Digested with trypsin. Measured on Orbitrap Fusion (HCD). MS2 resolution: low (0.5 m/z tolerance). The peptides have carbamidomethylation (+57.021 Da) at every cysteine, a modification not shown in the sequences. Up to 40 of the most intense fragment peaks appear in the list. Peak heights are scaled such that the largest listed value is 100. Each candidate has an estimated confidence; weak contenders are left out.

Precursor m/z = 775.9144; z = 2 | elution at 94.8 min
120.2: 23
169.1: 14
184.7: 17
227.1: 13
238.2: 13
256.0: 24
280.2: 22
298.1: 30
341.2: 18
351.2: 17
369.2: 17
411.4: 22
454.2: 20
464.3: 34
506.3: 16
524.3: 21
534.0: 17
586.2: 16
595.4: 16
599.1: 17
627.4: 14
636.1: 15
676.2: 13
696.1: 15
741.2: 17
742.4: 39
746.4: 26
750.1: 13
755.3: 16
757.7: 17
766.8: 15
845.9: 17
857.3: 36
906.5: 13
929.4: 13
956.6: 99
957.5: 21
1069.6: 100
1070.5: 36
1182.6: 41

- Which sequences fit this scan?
  APSLLLVDDSAFFR
Chance of being right: 99%

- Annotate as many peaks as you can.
  120.2 [F immonium], 169.1 [b2], 238.2 [b3-H2O], 256.0 [b3], 341.2 [a4], 351.2 [b4-H2O], 369.2 [b4], 454.2 [a5], 464.3 [b5-H2O], 595.4 [b6], 627.4 [y5], 742.4 [y6], 766.8 [precursor-H2O²⁺], 857.3 [y7], 906.5 [b9-H2O], 956.6 [y8], 957.5 [y8 iso1], 1069.6 [y9], 1070.5 [y9 iso1], 1182.6 [y10]

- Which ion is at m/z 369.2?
  m/z 369.2 is assigned as b4, that is, the first 4 residues (APSL), charge 1+.

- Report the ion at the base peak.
  Ion y9 is the peak at m/z 1069.6: the last 9 residues (LVDDSAFFR), charge 1+.